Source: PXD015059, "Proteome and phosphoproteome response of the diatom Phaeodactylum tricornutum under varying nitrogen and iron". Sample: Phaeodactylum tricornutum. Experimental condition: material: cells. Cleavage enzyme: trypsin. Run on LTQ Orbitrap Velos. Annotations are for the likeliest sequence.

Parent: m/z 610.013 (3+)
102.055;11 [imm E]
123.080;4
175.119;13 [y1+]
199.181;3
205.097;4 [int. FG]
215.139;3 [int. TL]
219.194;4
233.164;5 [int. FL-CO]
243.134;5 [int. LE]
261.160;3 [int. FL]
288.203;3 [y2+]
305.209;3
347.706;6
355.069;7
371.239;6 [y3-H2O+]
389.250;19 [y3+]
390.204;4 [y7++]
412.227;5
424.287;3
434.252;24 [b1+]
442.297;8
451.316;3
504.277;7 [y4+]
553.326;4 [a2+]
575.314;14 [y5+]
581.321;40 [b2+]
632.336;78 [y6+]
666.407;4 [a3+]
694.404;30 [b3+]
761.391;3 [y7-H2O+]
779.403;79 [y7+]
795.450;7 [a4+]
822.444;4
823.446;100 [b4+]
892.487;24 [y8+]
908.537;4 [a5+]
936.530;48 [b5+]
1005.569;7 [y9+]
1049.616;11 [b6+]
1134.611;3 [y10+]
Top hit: [+304.2054]-EFLELLFGADTLR (high, 99%)
Monoisotopic mass: 1827.0085 Da
Intensity explained: 92%
Bond coverage: 12 of 12